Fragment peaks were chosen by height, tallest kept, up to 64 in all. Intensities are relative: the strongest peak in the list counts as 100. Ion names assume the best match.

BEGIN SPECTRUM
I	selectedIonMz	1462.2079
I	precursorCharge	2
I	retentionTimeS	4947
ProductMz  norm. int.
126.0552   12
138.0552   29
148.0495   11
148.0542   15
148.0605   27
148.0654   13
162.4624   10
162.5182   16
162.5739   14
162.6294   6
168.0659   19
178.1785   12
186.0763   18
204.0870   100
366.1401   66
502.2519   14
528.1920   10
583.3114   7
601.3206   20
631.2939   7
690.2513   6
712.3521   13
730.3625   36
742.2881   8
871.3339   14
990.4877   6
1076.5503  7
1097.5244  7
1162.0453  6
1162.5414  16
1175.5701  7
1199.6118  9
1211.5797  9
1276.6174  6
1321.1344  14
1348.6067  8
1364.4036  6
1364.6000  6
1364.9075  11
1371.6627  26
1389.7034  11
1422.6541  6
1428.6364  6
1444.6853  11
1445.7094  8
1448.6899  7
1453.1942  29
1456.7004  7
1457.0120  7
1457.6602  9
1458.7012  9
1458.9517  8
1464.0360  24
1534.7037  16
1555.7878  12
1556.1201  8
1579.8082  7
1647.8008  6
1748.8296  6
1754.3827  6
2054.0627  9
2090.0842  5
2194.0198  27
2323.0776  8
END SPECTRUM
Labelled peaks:
  502.25 b5
  583.31 b6-18
  601.32 b6
  712.35 b7-18
  730.36 b7
  742.29 y6
  871.33 y7
  990.49 b9
  1097.52 y19^2
  1162.05 y20^2
  1175.57 b11
  1211.58 y21^2
  1276.62 b12
  1321.13 b24^2
  1348.61 y11
  1371.66 b25^2
  1389.70 b13
  1453.19 precursor-18^2
  1458.70 b14-18
  1534.70 y13
  1647.80 y14
  1748.83 y15
  2194.02 y19
  2323.08 y20
Rank 1: VSDTVVEPYNATLSVHQLVENTDETY, 0.90
Mods: none
Chemical formula: C127H195N31O48
Theoretical neutral mass: 2922.3771 Da
Precursor error: +8.3 ppm
Bond coverage: 12 of 25
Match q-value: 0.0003
Peptide ends: one end was not made by the enzyme
Residues whose order the peaks leave open: V1-V5, P8-Y9, N10-A11, S14-V15, H16-V19, N21-E24

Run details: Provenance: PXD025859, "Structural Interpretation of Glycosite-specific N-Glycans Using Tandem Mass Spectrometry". Sample details: organism: Mus musculus; material: brain; treatment: sialidase. For digestion, trypsin was used. The peptide ions were fragmented by HCD; the mass spectrometer was Orbitrap Fusion Lumos.